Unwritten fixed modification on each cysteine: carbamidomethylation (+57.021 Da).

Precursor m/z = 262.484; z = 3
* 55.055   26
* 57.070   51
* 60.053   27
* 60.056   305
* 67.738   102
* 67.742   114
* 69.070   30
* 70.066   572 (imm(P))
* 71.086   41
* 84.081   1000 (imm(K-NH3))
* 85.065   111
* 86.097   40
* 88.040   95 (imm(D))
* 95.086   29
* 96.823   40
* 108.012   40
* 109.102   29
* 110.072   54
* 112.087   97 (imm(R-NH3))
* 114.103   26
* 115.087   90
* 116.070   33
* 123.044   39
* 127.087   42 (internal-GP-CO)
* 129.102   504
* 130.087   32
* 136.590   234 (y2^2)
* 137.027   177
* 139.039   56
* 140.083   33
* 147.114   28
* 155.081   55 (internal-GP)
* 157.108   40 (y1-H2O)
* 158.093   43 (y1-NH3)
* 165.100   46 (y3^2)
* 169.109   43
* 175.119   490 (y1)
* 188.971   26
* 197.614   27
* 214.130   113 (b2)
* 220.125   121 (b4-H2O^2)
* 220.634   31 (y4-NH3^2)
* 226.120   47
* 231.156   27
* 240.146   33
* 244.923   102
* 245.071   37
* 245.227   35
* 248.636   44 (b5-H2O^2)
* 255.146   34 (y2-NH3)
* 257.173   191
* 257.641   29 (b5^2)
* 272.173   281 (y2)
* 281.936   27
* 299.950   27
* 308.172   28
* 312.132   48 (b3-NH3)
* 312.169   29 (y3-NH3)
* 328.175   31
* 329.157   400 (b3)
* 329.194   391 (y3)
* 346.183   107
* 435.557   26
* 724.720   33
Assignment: RGDKGPR
Confidence in the match: 95%
Calculated monoisotopic mass: 784.4304 Da
Cleavages seen: 5 of 6
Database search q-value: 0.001
Species: Homo sapiens

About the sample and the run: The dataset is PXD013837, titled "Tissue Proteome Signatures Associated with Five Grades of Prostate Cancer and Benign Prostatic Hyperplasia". In terms of species, the sample is from Homo sapiens. The sample: material: prostate tissue; clinical group: benign prostatic hyperplasia. The sample was digested using trypsin. Fragment spectra were generated by HCD and measured on Q Exactive.